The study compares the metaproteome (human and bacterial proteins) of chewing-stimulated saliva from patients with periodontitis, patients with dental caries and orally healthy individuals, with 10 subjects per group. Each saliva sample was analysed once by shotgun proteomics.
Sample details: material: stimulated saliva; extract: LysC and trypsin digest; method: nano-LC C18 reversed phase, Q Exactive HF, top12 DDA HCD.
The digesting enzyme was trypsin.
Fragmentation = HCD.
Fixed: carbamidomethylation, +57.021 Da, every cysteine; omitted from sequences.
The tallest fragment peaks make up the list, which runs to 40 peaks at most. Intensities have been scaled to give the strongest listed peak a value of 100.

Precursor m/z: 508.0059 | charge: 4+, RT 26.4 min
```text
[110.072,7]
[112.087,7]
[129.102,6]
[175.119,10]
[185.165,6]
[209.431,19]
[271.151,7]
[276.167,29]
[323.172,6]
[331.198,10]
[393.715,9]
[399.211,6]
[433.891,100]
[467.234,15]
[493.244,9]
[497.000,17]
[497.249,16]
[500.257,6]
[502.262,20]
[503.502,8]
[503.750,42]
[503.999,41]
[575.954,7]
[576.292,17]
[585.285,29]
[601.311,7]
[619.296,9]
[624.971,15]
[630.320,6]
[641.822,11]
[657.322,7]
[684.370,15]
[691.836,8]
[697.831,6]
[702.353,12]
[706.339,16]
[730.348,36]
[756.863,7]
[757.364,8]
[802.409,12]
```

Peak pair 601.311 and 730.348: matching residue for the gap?
The interval measures 129.037 and matches glutamate (E), residue mass 129.043.

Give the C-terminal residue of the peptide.
R (arginine).

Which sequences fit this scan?
1. RNQTTEMRPERQPQ[+0.9840]TR (confidence 98%)

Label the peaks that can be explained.
- imm. R-17, 112.09
- y1, 175.12
- b2, 271.15
- y2, 276.17
- y6^2+, 393.72
- b3, 399.21
- y10^3+, 433.89
- b11^3+, 467.23
- b4, 500.26
- y4, 502.26
- precursor-18^4+, 503.50
- precursor-17^4+, 503.75
- precursor-17^4+ M+1, 504.00
- b14^3+, 585.29
- b5, 601.31
- y15^3+, 624.97
- y5, 630.32
- y10-17^2+, 641.82
- b11-17^2+, 691.84
- a6, 702.35
- y11-17^2+, 706.34
- b6, 730.35
- y12-17^2+, 756.86
- y12-17^2+ M+1, 757.36

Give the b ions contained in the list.
b2, b3, b4, b5, b6, b11 and b14.

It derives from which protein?
Cornulin (CRNN, Q9UBG3), residues 200 to 215.

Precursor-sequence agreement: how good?
The error is +1.3 ppm, given a calculated m/z of 508.0053.

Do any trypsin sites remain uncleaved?
2 skipped, after R1 and R11.